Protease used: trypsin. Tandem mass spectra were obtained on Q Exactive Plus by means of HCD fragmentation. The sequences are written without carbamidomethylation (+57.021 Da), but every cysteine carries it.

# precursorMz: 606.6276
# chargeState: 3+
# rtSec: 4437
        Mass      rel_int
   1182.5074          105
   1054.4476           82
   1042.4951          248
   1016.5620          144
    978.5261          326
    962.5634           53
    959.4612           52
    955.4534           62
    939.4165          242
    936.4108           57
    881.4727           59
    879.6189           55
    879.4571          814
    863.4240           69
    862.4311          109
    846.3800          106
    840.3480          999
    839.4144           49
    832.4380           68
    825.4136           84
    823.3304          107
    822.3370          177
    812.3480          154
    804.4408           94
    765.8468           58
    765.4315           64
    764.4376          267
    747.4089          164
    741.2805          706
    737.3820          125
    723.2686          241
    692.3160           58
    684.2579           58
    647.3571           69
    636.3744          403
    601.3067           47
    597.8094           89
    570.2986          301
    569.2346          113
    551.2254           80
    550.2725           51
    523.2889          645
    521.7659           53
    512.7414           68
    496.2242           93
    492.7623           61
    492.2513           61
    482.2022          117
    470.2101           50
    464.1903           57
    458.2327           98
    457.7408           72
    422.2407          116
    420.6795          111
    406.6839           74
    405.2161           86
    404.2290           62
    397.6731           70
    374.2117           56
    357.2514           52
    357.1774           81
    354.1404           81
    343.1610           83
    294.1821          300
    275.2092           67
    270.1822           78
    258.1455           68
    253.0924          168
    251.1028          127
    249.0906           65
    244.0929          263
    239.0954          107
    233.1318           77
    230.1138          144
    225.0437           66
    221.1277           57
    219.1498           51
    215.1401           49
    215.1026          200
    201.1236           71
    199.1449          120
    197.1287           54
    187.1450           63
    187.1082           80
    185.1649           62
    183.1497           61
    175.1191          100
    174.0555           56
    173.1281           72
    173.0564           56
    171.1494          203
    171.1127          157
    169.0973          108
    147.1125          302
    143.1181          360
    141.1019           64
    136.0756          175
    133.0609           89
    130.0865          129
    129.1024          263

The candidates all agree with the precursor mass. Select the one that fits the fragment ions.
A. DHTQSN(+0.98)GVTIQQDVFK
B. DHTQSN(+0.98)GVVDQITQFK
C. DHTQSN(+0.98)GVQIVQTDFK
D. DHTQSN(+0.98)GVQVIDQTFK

Answer: B
Compare the matched b and y ions: 12 for A, 20 for B, 12 for C and 12 for D.

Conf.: very high, 99%
Fragment ions: [(840.3480, "b8"), (879.4571, "y7"), (741.2805, "b7"), (523.2889, "y4"), (636.3744, "y5"), (978.5261, "y8"), (147.1125, "y1"), (294.1821, "y2"), (764.4376, "y6"), (244.0929, "DQ internal"), (129.1024, "y1-H2O"), (939.4165, "b9"), (723.2686, "b7-H2O"), (171.1494, "VV-CO internal"), (215.1026, "VD internal"), (822.3370, "b8-H2O"), (253.0924, "b2"), (747.4089, "y6-NH3"), (230.1138, "TQ internal"), (130.0865, "y1-NH3"), (199.1449, "VV internal"), (482.2022, "b4"), (422.2407, "y3"), (569.2346, "b5"), (420.6795, "b8^2"), (862.4311, "y7-NH3"), (823.3304, "b8-NH3"), (1182.5074, "b11"), (405.2161, "y3-NH3"), (343.1610, "VDQ internal"), (1054.4476, "b10"), (357.1774, "DQI internal"), (354.1404, "b3"), (551.2254, "b5-H2O"), (187.1082, "VD-CO internal"), (187.1450, "IT-CO internal"), (404.2290, "y3-H2O"), (684.2579, "b6"), (464.1903, "b4-H2O"), (374.2117, "y6-NH3^2"), (173.0564, "N(+0.98)G internal"), (197.1287, "IT-H2O internal"), (470.2101, "b9^2"), (215.1401, "IT internal")]